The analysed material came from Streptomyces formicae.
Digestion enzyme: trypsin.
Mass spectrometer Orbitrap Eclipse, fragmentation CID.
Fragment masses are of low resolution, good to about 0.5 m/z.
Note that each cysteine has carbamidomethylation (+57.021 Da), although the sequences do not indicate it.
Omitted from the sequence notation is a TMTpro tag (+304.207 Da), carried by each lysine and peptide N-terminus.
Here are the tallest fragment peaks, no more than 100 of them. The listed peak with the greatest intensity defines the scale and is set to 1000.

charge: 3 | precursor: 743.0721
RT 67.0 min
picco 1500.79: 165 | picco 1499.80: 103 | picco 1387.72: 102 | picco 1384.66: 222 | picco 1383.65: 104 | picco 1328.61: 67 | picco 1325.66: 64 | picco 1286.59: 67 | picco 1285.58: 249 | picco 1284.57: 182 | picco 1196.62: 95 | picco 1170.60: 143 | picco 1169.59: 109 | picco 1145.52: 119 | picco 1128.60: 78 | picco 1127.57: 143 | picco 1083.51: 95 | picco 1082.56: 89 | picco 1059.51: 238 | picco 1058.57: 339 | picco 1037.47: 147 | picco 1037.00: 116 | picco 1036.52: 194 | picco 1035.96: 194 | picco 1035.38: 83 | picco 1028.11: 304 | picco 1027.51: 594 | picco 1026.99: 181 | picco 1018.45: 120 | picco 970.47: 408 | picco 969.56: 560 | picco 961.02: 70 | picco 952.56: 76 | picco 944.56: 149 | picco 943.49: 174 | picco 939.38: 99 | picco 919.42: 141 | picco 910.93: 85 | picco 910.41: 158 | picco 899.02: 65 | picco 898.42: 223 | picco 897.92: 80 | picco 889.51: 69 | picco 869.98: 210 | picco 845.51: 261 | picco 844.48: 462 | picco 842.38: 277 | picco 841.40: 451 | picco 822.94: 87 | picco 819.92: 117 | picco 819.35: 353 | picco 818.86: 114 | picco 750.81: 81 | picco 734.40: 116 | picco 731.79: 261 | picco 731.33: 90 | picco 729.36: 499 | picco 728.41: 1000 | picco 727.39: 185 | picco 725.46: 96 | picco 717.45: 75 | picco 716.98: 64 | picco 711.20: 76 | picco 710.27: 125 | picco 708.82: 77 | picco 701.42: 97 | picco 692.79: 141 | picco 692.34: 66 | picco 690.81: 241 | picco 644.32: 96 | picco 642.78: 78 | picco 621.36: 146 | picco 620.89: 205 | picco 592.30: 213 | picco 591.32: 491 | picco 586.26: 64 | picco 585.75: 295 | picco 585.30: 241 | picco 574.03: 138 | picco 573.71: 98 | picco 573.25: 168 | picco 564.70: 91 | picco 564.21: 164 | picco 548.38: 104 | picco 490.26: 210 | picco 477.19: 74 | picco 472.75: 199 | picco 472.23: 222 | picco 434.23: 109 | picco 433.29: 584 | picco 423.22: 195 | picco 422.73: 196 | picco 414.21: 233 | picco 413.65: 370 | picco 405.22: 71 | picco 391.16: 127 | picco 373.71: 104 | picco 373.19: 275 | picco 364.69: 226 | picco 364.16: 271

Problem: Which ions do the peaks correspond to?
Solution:
391.16 y3 +TDR
490.26 y4 +V
591.32 y5 +T
728.41 y6 +H
841.40 y7 +I
1082.56 y9 +LQ
1169.59 y10 +S
585.30 y10 2+
1284.57 y11 +D
642.78 y11 2+
1383.65 y12 +V
692.34 y12 2+
897.92 y16 2+
433.29 b1 +Q
644.32 b3 +PN
844.48 b5 +TV
943.49 b6 +V
1058.57 b7 +D
1145.52 b8 +S
1499.80 b11 +LQI
819.35 b12 2+ +H
869.98 b13 2+ +T
1027.51 b16 2+ +VTD
472.23 y4-H2O
952.56 y8-NH3
727.39 b4-H2O
1127.57 b8-H2O
620.89 b9-H2O 2+
405.22 a1
717.45 a4
373.19 y3-H2O or b4 2+
573.25 b8 2+ or y5-H2O
969.56 y8 or b15 2+
434.23 b1 isotope
592.30 y5 isotope
729.36 y6 isotope
842.38 y7 isotope
845.51 b5 isotope
1059.51 b7 isotope

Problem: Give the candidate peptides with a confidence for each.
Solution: QPNTVVDSLQIHTVTDR
Assignment confidence: confident

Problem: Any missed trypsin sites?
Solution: Count: 0.

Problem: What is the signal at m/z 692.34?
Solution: The signal at m/z 692.34 is annotated y12 2+: the last 12 residues (VDSLQIHTVTDR), charge 2+.

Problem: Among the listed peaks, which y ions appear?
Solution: y3, y4, y5, y6, y7, y9, y10, y11, y12 and y16.

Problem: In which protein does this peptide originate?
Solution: Uncharacterized protein (KY5_2579, A0A291Q7X6), residues 38 to 54.